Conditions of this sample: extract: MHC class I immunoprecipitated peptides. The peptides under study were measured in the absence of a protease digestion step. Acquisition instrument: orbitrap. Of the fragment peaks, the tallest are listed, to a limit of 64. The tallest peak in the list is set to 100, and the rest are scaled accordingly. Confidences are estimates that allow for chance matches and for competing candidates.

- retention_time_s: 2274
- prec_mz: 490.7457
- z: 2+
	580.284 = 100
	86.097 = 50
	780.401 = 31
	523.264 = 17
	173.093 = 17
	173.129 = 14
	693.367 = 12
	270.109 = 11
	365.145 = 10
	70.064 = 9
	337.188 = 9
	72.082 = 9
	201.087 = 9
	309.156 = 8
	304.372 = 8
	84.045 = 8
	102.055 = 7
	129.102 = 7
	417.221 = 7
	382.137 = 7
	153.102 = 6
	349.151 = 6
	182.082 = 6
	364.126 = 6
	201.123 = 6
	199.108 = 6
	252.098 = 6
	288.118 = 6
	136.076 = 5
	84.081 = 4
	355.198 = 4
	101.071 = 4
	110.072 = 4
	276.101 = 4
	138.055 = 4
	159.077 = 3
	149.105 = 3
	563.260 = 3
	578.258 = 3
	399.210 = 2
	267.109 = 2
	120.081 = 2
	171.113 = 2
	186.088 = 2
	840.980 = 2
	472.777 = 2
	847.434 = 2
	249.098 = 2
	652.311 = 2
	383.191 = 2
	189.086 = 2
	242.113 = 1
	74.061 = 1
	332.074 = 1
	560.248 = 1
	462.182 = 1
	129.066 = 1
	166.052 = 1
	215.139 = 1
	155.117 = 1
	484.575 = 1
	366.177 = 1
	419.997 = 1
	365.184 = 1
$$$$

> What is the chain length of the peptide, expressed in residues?
Number of residues: 9.

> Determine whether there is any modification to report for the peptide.
The answer is no.

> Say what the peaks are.
y_1 at 182.08, y_4 at 523.26, y_5 at 580.28, y_6 at 693.37, y_7 at 780.40, b_2 at 201.09, b_3 at 288.12, y_5-NH3 at 563.26, y_8-H2O++ at 417.22, b_3-H2O at 270.11, b_4-H2O at 383.19, a_1 at 102.06, a_2 at 173.09, int(AS) at 159.08, int(LG) at 171.11, int(SL-CO) at 173.13, int(GQ) at 186.09, int(SL) at 201.12, int(GGQR) at 399.21, immonium E-H2O at 84.05, immonium L/I at 86.10, immonium Q at 101.07, immonium Y at 136.08

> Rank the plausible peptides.
EASLGGQRY (secure, 99%)